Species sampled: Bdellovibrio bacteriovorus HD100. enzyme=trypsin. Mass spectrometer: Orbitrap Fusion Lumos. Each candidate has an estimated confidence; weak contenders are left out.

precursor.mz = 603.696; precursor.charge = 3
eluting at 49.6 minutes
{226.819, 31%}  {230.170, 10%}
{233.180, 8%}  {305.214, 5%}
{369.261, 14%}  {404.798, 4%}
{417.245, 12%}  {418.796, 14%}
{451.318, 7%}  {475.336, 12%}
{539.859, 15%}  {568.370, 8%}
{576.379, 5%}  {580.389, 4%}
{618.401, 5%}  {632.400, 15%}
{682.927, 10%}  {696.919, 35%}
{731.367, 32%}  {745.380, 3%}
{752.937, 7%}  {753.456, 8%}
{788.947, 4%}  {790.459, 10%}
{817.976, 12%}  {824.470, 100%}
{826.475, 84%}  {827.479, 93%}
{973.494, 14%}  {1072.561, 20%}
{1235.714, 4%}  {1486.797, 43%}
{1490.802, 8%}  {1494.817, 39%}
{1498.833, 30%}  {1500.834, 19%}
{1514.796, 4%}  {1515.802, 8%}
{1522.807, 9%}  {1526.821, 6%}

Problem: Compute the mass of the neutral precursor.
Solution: Neutral mass = 3 × (m/z − 1.00728) = 1808.066 Da.

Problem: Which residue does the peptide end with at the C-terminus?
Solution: R, that is, arginine.

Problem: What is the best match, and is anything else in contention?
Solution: (+304.21)-K(+304.21)VLEGQEIER
Confidence: 0.99

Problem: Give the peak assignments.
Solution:
305.214: whole tag
369.261: b1++
417.245: y3
418.796: b2++
475.336: b3++
539.859: b4++
568.370: b5++
632.400: b6++
696.919: b7++
731.367: y6
753.456: b8++
817.976: b9++
973.494: y8
1072.561: y9

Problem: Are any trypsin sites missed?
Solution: Yes: after K1 (1 in all).

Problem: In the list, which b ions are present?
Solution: b1, b2, b3, b4, b5, b6, b7, b8 and b9.

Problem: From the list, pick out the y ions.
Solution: y3, y6, y8 and y9.

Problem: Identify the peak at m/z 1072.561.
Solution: It is y9 at m/z 1072.561: the last 9 residues (VLEGQEIER), charge 1+.